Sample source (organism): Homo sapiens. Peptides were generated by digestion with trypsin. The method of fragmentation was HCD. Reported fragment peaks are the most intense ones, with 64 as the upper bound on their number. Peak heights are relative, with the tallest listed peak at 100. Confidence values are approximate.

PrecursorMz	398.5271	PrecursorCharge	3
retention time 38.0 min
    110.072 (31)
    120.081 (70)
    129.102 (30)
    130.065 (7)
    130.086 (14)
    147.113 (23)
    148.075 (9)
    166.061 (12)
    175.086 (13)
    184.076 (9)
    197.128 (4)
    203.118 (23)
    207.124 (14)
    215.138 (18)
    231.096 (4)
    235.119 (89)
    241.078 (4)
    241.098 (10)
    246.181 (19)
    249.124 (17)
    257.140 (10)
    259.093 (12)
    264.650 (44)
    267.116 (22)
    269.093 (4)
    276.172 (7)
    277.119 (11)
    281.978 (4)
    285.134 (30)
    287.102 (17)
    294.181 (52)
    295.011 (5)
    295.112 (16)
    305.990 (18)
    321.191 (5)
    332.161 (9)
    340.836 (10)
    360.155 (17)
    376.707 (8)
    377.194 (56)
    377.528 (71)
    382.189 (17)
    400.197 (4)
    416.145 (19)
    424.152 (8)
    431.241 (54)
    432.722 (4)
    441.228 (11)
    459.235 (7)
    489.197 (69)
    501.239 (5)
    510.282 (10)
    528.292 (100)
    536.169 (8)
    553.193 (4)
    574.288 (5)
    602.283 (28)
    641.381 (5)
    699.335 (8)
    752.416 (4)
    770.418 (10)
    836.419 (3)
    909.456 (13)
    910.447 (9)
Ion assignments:
147.113	y1 +K
294.181	y2 +F
431.241	y3 +H
528.292	y4 +P
264.650	y4 2+
641.381	y5 +L
321.191	y5 2+
770.418	y6 +E
295.112	b2 +M(ox)F
424.152	b3 +E
553.193	b4 +E
129.102	y1-H2O
130.086	y1-NH3
276.172	y2-H2O
510.282	y4-H2O
752.416	y6-H2O
376.707	y6-H2O 2+
441.228	y7-H2O 2+
360.155	b3-CH4SO
489.197	b4-CH4SO
602.283	b5-CH4SO
699.335	b6-CH4SO
267.116	a2
377.194	p-CH4SO 3+
207.124	internal PH-CO
231.096	internal EE-CO
235.119	internal PH
249.124	internal FE-CO
257.140	internal HF-CO
259.093	internal EE
277.119	internal FE
285.134	internal HF
382.189	internal PHF
110.072	H immonium
120.081	F immonium
377.528	p-CH4SO 3+ 13C
Potential peptides:
1) M(ox)FEELPHFK: 0.99
Modifications: oxidation on M1
Calculated monoisotopic mass: 1192.5587 Da
Mass error: +0.7 ppm
Explained intensity: 78%
From protein: Chordin-like protein 1 (CHRDL1, Q9BU40)
Protein's organism: Homo sapiens
Order taken from the database: M1-F2